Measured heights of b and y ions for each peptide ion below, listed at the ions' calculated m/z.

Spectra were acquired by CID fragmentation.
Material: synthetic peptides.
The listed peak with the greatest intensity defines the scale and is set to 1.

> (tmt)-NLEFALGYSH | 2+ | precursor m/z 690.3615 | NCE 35
1224.646 0.99 [b9]; 1137.614 0.92 [b8]; 1036.510 0.04 [y9]; 974.551 0.89 [b7]; 923.426 0.04 [y8]; 917.529 0.95 [b6]; 804.445 1.00 [b5]; 794.383 0.16 [y7];
733.408 0.38 [b4]; 647.315 0.15 [y6]; 586.340 0.41 [b3]; 576.278 0.28 [y5]; 463.194 0.41 [y4]; 457.297 0.09 [b2]; 406.172 0.10 [y3]; 344.213 0.08 [b1];
243.109 0.31 [y2]

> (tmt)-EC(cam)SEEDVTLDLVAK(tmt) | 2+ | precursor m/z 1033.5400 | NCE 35
1707.867 0.07 [y13]; 1690.804 0.18 [b13]; 1619.767 0.21 [b12]; 1547.837 0.05 [y12]; 1520.699 0.15 [b11]; 1460.805 0.03 [y11]; 1407.615 0.68 [b10]; 1331.762 0.10 [y10];
1292.588 0.12 [b9]; 1202.719 0.19 [y9]; 1179.504 0.13 [b8]; 1087.692 0.52 [y8]; 1078.456 0.25 [b7]; 988.624 0.33 [y7]; 979.388 1.00 [b6]; 887.576 0.14 [y6];
864.361 0.19 [b5]; 854.437 0.01 [y13 2+]; 774.492 0.26 [y5]; 735.318 0.20 [b4]; 659.465 0.66 [y4]; 606.275 0.07 [b3]; 601.863 0.02 [y9 2+]; 546.381 0.12 [y3];
519.243 0.07 [b2]; 447.313 0.33 [y2]; 376.276 0.25 [y1]; 359.213 0.10 [b1]

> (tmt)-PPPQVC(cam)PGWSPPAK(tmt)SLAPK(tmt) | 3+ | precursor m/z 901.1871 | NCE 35
1794.068 0.03 [y13]; 1453.914 0.06 [y10]; 1366.882 0.15 [y9]; 1335.672 0.23 [b10]; 1269.829 0.09 [y8]; 1248.640 0.08 [b9]; 1188.169 0.40 [y18 2+]; 1172.777 0.03 [y7];
1163.643 0.05 [b18 2+]; 1139.643 0.11 [y17 2+]; 1115.116 0.48 [b17 2+]; 1101.740 0.06 [y6]; 1091.116 0.02 [y16 2+]; 1079.598 0.14 [b16 2+]; 1062.560 0.08 [b8]; 1027.087 0.05 [y15 2+];
1023.056 0.05 [b15 2+]; 979.540 0.23 [b14 2+]; 977.553 0.09 [y14 2+]; 908.486 0.17 [b6]; 849.011 0.09 [y12 2+]; 820.500 0.06 [y11 2+]; 748.456 0.20 [b5]; 744.482 0.14 [y5];
727.461 0.32 [y10 2+]; 683.945 1.00 [y9 2+]; 657.450 0.05 [y4]; 649.387 0.09 [b4]; 635.418 0.11 [y8 2+]; 586.892 0.02 [y7 2+]; 551.373 0.05 [y6 2+]; 544.366 0.08 [y3];
473.328 0.40 [y2]; 376.276 0.11 [y1]

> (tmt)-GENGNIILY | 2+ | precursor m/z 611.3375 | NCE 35
1040.594 0.06 [b8]; 927.510 0.59 [b7]; 814.426 0.25 [b6]; 701.342 0.02 [b5]; 587.299 0.09 [b4]; 530.277 0.11 [b3]; 521.333 1.00 [y4]; 408.249 0.09 [y3];
295.165 0.23 [y2]

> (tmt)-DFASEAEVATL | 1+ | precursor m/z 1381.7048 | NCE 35
1250.610 0.43 [b10]; 1149.562 0.84 [b9]; 1078.525 1.00 [b8]; 979.457 0.84 [b7]; 850.414 0.24 [b6]; 779.377 0.25 [b5]; 650.335 0.06 [b4]; 563.303 0.08 [b3];
492.266 0.04 [b2]

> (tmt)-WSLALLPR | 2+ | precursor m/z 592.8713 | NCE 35
1010.624 0.06 [b7]; 913.571 0.83 [b6]; 800.487 1.00 [b5]; 769.493 0.81 [y7]; 687.403 0.56 [b4]; 682.461 0.19 [y6]; 616.366 0.16 [b3]; 569.377 0.23 [y5];
503.282 0.20 [b2]; 498.340 0.11 [y4]; 416.250 0.28 [b1]; 385.256 0.08 [y3]; 272.172 0.19 [y2]; 175.119 0.06 [y1]

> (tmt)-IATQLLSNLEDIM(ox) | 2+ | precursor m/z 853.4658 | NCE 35
1540.878 0.19 [b12]; 1427.794 0.22 [b11]; 1363.677 0.06 [y12]; 1312.767 0.22 [b10]; 1292.640 0.03 [y11]; 1191.593 0.02 [y10]; 1183.725 0.21 [b9]; 1070.641 0.19 [b8];
1063.534 0.06 [y9]; 956.598 0.27 [b7]; 950.450 0.11 [y8]; 869.566 1.00 [b6]; 837.366 0.25 [y7]; 756.482 0.39 [b5]; 750.334 0.11 [y6]; 643.398 0.14 [b4];
636.291 0.09 [y5]; 523.207 0.06 [y4]; 515.339 0.04 [b3]; 414.291 0.06 [b2]; 394.164 0.07 [y3]; 343.254 0.11 [b1]; 279.137 0.04 [y2]

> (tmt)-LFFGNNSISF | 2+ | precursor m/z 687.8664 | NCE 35
1209.646 0.03 [b9]; 1122.615 1.00 [b8]; 1032.479 0.05 [y9]; 1009.530 0.16 [b7]; 922.498 0.07 [b6]; 885.410 0.12 [y8]; 808.456 0.04 [b5]; 738.342 0.07 [y7];
637.391 0.09 [b3]; 567.277 0.01 [y5]; 490.323 0.14 [b2]; 453.234 0.03 [y4]; 366.202 0.03 [y3]; 343.254 0.04 [b1]; 253.118 0.37 [y2]

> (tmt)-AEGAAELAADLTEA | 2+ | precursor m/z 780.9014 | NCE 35
1342.705 0.08 [b12]; 1260.595 0.05 [y13]; 1241.657 0.13 [b11]; 1128.573 0.13 [b10]; 1013.547 0.21 [b9]; 1003.494 0.05 [y10]; 942.509 0.15 [b8]; 871.472 0.13 [b7];
758.388 1.00 [b6]; 690.330 0.13 [y7]; 629.346 0.08 [b5]; 619.293 0.08 [y6]; 558.308 0.08 [b4]; 548.256 0.10 [y5]; 487.271 0.05 [b3]; 433.229 0.03 [y4];
430.250 0.03 [b2]; 320.145 0.05 [y3]; 301.207 0.10 [b1]

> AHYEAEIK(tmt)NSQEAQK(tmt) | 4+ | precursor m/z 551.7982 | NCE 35
852.488 0.08 [y11 2+]; 850.926 0.23 [b13 2+]; 832.473 0.02 [y5]; 816.970 0.16 [y10 2+]; 815.407 0.58 [b12 2+]; 814.373 0.05 [b7]; 752.448 0.07 [y9 2+]; 750.886 0.36 [b11 2+];
711.716 0.03 [y14 3+]; 704.414 0.19 [y4]; 701.289 0.11 [b6]; 695.906 0.05 [y8 2+]; 686.857 0.24 [b10 2+]; 666.030 0.06 [y13 3+]; 643.341 0.38 [b9 2+]; 611.675 0.08 [y12 3+];
610.306 0.46 [b14 3+]; 586.319 0.57 [b8 2+]; 575.371 0.39 [y3]; 572.246 0.04 [b5]; 568.661 0.19 [y11 3+]; 567.620 0.63 [b13 3+]; 543.941 0.64 [b12 3+]; 517.277 0.07 [y7 2+];
504.334 1.00 [y2]; 501.968 0.07 [y9 3+]; 501.209 0.20 [b4]; 464.273 0.03 [y8 3+]; 460.256 0.08 [y6 2+]; 458.240 0.26 [b10 3+]; 429.229 0.06 [b9 3+]; 416.740 0.05 [y5 2+];
407.690 0.11 [b7 2+]; 391.215 0.05 [b8 3+]; 376.276 0.66 [y1]; 372.167 0.01 [b3]; 352.711 0.05 [y4 2+]; 351.148 0.02 [b6 2+]; 288.189 0.12 [y3 2+]; 252.671 0.09 [y2 2+];
209.103 0.03 [b2]

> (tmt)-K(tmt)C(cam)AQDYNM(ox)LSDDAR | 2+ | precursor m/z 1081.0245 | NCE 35
1986.930 0.03 [b13]; 1915.893 0.24 [b12]; 1800.866 0.12 [b11]; 1598.807 0.02 [b9]; 1574.621 0.04 [y13]; 1485.723 0.02 [b8]; 1414.590 0.02 [y12]; 1343.553 0.01 [y11];
1338.688 0.07 [b7]; 1224.645 0.06 [b6]; 1215.495 0.03 [y10]; 1100.468 0.32 [y9]; 1061.581 1.00 [b5]; 993.969 0.03 [b13 2+]; 958.450 0.04 [b12 2+]; 946.554 0.08 [b4];
937.404 0.03 [y8]; 900.937 0.03 [b11 2+]; 823.361 0.01 [y7]; 818.496 0.04 [b3]; 799.907 0.01 [b9 2+]; 747.459 0.03 [b2]; 743.365 0.01 [b8 2+]; 676.326 0.04 [y6];
669.847 0.03 [b7 2+]; 587.428 0.12 [b1]; 563.242 0.03 [y5]; 476.210 0.02 [y4]; 361.183 0.15 [y3]

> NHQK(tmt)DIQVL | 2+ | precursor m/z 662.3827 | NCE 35
1072.656 0.07 [y7]; 965.537 0.10 [b6]; 944.598 0.05 [y6]; 852.453 0.05 [b5]; 737.426 0.03 [b4]; 605.361 0.09 [y8 2+]; 596.835 1.00 [b8 2+]; 547.301 0.36 [b7 2+];
483.272 0.10 [b6 2+]; 426.730 0.03 [b5 2+]; 380.168 0.02 [b3]; 369.216 0.01 [b4 2+]; 359.229 0.02 [y3]; 252.109 0.05 [b2]

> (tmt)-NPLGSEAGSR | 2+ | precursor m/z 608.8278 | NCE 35
1042.537 0.09 [b9]; 955.505 0.07 [b8]; 898.483 0.13 [b7]; 873.442 1.00 [y9]; 827.446 0.43 [b6]; 776.390 0.06 [y8]; 698.403 0.08 [b5]; 663.306 0.16 [y7];
611.371 0.03 [b4]; 554.350 0.17 [b3]; 519.252 0.02 [y5]; 441.266 0.05 [b2]; 390.210 0.49 [y4]; 344.213 0.55 [b1]; 319.172 0.02 [y3]; 175.119 0.02 [y1]